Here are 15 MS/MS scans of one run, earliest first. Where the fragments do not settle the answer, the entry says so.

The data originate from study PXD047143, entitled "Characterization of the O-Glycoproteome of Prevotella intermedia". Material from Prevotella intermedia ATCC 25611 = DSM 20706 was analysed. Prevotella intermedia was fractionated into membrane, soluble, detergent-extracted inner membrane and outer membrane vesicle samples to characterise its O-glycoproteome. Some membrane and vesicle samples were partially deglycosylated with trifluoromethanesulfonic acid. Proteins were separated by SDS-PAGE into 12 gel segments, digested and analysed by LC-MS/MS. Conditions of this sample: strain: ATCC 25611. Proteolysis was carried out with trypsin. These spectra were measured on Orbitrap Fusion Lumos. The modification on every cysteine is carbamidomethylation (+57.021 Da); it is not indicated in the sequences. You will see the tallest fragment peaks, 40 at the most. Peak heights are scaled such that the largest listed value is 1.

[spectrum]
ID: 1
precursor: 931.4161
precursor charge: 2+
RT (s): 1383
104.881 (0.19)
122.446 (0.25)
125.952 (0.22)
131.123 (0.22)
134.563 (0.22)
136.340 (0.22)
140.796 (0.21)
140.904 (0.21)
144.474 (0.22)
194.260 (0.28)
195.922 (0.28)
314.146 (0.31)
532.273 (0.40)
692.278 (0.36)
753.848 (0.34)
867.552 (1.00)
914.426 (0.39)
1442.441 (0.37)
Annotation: none made
Shortlist: unassigned
Observed mass: 1860.818 Da

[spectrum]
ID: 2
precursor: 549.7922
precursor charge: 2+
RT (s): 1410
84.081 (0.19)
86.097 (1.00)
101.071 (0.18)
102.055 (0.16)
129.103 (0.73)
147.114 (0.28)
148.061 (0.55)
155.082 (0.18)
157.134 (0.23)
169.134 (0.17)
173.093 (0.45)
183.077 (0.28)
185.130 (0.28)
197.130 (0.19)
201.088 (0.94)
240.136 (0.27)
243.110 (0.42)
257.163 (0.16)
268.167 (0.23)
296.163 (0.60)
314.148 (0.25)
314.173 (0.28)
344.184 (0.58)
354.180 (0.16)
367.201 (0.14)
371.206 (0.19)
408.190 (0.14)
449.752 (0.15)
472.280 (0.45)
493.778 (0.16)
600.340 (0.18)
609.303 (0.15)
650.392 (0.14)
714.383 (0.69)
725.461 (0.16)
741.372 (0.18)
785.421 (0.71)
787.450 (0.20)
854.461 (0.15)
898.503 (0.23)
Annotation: none made
Shortlist: unidentified
Observed mass: 1097.570 Da

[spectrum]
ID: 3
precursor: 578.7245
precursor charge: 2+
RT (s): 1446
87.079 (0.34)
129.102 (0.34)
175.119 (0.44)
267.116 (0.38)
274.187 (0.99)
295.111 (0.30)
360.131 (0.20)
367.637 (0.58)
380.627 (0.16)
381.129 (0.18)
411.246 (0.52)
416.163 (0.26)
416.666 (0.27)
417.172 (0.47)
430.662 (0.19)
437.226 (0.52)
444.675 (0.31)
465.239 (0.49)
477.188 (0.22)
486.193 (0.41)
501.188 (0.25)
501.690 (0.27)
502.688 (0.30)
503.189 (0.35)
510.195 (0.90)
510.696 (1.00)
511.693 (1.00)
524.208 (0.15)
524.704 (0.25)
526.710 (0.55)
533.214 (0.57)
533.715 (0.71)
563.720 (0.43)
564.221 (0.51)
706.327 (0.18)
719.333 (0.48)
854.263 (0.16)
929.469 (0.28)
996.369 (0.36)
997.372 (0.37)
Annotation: none made
Shortlist: not identified
Observed mass: 1155.434 Da

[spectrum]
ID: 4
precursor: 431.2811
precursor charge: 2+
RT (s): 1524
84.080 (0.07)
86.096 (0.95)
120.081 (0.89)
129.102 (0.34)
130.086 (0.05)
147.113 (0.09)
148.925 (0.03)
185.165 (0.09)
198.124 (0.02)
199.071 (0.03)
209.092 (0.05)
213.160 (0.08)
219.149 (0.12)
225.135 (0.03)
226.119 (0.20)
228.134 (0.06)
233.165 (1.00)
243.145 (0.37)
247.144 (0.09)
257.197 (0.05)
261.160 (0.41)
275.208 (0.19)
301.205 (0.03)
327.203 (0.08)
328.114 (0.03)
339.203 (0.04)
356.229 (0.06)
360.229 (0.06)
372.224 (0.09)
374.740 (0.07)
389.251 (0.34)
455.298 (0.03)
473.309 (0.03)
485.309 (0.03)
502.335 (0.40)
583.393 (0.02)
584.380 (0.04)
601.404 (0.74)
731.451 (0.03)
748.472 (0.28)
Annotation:
* 84.080 = imm(K-NH3)
* 86.096 = imm(L/I)
* 120.081 = imm(F)
* 129.102 = y1-H2O+
* 130.086 = y1-NH3+
* 147.113 = y1+
* 185.165 = int. VI-CO
* 213.160 = int. VI
* 219.149 = int. FV-CO
* 228.134 = int. IN
* 233.165 = a2+
* 243.145 = int. NK
* 247.144 = int. FV
* 257.197 = y2-H2O+
* 261.160 = b2+
* 275.208 = y2+
* 301.205 = y5++
* 327.203 = int. VIN
* 356.229 = int. INK
* 360.229 = b3+
* 372.224 = y3-NH3+
* 374.740 = y6++
* 389.251 = y3+
* 455.298 = b4-H2O+
* 473.309 = b4+
* 485.309 = y4-NH3+
* 502.335 = y4+
* 584.380 = y5-NH3+
* 601.404 = y5+
* 731.451 = y6-NH3+
* 748.472 = y6+
Shortlist:
1) LFVINKK	very likely
Theoretical neutral mass: 860.5484 Da
From protein: Large ribosomal subunit protein bL36 (rpmJ, A0A0H5B875)
Position in protein: 23-29
Observed mass: 860.548 Da
Order taken from the database: none

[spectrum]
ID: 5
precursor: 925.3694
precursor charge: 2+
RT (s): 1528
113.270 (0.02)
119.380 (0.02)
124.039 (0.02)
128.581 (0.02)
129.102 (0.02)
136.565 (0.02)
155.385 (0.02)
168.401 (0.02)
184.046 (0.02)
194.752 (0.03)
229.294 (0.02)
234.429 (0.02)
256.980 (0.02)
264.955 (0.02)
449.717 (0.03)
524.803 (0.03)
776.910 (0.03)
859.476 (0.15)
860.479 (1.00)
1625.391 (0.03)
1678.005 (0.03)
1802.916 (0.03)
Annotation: none made
Shortlist: unassigned
Observed mass: 1848.724 Da

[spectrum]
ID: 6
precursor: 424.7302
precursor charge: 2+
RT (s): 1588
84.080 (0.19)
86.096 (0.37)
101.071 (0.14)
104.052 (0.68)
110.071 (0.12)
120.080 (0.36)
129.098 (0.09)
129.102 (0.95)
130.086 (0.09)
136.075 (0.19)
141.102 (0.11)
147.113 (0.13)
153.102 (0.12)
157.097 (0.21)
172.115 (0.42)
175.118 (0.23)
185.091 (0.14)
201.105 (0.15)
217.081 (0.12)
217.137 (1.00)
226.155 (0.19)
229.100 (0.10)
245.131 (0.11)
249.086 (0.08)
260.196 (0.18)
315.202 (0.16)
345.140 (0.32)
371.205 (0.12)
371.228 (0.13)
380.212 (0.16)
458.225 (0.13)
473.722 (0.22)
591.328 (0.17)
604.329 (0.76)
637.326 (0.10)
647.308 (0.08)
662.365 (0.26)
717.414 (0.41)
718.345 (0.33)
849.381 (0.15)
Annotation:
* 84.080 = imm(K-NH3)
* 86.096 = imm(L/I)
* 101.071 = imm(Q)
* 104.052 = imm(M)
* 129.102 = y1-H2O+
* 130.086 = y1-NH3+
* 147.113 = y1+
* 217.137 = a2+
* 245.131 = b2+
* 260.196 = y2+
* 345.140 = int. SEQ
* 371.228 = y3-NH3+
* 458.225 = int. LSEQ
* 604.329 = y5+
* 717.414 = y6+
Shortlist:
1) MLSEQLK	likely
Observed mass: 847.446 Da

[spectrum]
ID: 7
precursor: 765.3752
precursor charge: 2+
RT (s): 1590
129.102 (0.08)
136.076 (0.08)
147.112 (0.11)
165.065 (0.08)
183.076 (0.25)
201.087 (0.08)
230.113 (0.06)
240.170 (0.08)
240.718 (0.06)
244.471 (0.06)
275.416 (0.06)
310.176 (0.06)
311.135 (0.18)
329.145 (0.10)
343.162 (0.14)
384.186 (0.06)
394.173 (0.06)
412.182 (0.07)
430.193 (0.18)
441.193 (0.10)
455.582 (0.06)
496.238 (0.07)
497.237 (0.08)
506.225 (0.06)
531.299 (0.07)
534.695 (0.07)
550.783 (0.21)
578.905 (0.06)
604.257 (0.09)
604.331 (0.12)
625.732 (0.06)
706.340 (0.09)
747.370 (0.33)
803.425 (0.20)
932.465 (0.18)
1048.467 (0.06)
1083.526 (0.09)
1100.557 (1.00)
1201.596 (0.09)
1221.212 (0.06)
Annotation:
* 129.102 = y1-H2O+
* 136.076 = imm(Y)
* 147.112 = y1+
* 230.113 = b2+
* 310.176 = y2+
* 412.182 = b4-H2O+
* 430.193 = b4+
* 550.783 = y9++
* 1083.526 = y9-NH3+
* 1100.557 = y9+
Shortlist:
1) QTAEIDLSQYAYK	long shot
Observed mass: 1528.736 Da

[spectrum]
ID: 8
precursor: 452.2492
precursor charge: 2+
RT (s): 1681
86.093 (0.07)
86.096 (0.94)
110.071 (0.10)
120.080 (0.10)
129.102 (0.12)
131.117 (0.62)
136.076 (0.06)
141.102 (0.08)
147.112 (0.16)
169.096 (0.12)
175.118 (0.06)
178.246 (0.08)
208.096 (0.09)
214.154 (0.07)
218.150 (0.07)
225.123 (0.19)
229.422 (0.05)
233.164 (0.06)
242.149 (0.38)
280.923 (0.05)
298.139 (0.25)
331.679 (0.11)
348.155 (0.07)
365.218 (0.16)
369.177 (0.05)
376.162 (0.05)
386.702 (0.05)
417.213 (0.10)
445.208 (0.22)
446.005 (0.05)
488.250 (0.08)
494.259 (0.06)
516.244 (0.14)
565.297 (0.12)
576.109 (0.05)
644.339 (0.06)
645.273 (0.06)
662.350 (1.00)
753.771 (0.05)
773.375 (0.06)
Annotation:
* 86.096 = imm(L/I)
* 120.080 = imm(F)
* 129.102 = y1-H2O+
* 141.102 = int. PA-CO
* 147.112 = y1+
* 169.096 = int. PA
* 214.154 = a2+
* 218.150 = y2+
* 225.123 = b2-NH3+
* 242.149 = b2+
* 298.139 = int. PAE
* 331.679 = y6++
* 348.155 = int. AEF
* 365.218 = y3+
* 386.702 = y7-H2O++
* 445.208 = int. PAEF
* 494.259 = y4+
* 516.244 = int. PAEFA
* 565.297 = y5+
* 644.339 = y6-H2O+
* 662.350 = y6+
* 773.375 = y7-NH3+
Shortlist:
1) LQPAEFAK	near certain
Theoretical neutral mass: 902.4862 Da
Observed mass: 902.484 Da
Order taken from the database: L1-Q2

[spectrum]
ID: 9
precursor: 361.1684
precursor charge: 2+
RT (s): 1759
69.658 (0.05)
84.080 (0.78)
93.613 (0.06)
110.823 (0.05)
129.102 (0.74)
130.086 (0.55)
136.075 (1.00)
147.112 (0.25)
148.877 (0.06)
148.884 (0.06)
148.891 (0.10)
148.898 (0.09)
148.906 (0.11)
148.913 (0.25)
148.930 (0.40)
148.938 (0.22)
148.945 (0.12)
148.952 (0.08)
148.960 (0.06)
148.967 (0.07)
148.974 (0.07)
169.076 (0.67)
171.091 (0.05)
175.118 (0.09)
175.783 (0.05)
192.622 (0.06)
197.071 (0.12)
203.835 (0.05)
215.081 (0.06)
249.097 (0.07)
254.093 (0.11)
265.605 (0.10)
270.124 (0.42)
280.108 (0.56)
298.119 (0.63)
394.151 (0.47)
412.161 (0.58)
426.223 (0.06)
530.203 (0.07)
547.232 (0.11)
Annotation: none made
Shortlist: no reliable match
Observed mass: 720.322 Da

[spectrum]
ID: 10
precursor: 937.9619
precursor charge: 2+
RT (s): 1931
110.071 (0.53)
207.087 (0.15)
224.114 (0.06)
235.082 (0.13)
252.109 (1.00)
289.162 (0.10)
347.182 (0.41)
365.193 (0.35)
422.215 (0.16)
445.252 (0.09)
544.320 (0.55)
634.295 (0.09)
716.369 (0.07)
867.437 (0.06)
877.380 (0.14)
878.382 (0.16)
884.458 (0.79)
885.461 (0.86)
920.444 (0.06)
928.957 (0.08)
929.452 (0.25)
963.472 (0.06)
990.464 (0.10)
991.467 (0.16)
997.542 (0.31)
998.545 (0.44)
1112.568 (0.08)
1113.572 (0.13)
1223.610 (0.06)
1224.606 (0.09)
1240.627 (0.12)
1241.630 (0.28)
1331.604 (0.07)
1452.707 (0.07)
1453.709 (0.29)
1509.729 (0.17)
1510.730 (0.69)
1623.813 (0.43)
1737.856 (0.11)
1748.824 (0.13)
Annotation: none made
Shortlist: not identified
Observed mass: 1873.909 Da
Part of the spectrum fits: HNIGPDQDIPAGDVGVGGR (2+, m/z 937.46): b2+ 252.109, y3+ 289.162, b3+ 365.193, b4+ 422.215, y5+ 445.252, y6+ 544.320, b6+ 634.295, y8+ 716.369, b8+ 877.380, y10+ 884.458, b9+ 990.464, y11+ 997.542, y12+ 1112.568, y13+ 1240.627, y15+ 1452.707, y16+ 1509.729

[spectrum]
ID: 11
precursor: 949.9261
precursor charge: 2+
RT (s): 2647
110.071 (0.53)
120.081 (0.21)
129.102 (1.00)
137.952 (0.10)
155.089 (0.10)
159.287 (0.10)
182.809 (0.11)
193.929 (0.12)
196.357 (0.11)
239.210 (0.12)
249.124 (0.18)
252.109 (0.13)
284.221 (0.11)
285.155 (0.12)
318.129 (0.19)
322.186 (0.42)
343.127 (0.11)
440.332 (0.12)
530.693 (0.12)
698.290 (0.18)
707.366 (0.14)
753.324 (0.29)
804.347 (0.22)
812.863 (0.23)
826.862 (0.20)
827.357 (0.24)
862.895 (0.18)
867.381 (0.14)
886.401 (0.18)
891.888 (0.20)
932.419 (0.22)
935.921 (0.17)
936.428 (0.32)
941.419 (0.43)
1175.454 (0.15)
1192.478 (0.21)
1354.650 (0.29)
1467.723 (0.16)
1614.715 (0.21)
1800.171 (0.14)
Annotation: none made
Shortlist: none found
Observed mass: 1897.838 Da

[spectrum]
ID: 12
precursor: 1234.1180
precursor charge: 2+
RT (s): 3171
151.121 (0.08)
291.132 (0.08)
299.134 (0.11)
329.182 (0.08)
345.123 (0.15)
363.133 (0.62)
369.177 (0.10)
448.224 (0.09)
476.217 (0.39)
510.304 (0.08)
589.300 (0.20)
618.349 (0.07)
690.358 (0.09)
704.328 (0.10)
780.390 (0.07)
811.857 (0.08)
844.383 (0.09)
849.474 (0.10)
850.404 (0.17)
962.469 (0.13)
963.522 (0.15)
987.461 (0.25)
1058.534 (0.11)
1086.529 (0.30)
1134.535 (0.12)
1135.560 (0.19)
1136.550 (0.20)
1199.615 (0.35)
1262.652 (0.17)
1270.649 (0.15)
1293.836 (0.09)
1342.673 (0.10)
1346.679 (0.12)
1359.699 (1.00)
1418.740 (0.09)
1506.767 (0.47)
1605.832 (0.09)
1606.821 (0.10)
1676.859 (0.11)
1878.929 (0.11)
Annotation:
* 589.300 = y5+
* 690.358 = y6+
* 1270.649 = b13-NH3+
* 1506.767 = y13+
* 1676.859 = b16+
* 1878.929 = b18+
Shortlist:
1) YDAEGVGGVLNIVM[Oxidation]NKTTGTQQR	toss-up
Observed mass: 2466.221 Da

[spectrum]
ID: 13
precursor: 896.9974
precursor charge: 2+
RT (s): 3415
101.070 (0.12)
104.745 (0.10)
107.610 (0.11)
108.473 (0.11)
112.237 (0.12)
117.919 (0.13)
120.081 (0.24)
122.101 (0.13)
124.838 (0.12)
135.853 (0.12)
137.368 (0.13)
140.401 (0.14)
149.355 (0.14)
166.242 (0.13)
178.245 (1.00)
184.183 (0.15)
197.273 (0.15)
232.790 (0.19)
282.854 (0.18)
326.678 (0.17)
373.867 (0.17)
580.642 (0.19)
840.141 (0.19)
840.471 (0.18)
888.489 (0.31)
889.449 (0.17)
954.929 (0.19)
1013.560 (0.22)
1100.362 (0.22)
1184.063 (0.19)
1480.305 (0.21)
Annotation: none made
Shortlist: unassigned
Observed mass: 1791.980 Da

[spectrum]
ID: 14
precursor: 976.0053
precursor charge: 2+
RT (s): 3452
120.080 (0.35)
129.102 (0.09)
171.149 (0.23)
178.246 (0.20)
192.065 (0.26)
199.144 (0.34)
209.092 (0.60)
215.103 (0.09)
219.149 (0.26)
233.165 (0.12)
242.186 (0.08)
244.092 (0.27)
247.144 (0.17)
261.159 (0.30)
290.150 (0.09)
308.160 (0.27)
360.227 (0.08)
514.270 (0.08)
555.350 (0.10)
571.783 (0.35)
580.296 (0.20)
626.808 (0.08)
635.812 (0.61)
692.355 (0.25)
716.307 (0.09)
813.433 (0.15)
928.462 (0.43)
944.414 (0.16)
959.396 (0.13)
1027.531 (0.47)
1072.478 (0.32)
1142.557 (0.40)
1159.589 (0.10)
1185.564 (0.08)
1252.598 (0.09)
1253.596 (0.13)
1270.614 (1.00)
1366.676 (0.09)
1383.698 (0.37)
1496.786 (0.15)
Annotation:
* 120.080 = imm(F)
* 129.102 = y1-H2O+
* 261.159 = y2+
* 1253.596 = b11+
* 1366.676 = b12+
Shortlist:
1) KFSNLNKCSSSLLPNNK	toss-up
Observed mass: 1949.996 Da

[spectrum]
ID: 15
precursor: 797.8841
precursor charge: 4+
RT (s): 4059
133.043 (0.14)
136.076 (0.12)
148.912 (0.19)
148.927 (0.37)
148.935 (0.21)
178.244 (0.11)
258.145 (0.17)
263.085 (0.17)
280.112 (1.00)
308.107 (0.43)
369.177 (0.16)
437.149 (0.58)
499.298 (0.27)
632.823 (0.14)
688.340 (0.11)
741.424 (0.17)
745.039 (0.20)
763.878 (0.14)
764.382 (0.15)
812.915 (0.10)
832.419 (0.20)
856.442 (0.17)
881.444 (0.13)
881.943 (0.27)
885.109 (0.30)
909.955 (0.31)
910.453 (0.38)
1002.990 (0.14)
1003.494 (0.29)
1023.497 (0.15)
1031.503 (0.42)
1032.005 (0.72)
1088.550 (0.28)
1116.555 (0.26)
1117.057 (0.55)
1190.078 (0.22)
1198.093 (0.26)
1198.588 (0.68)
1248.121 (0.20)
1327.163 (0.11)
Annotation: none made
Shortlist: unidentified
Observed mass: 3187.507 Da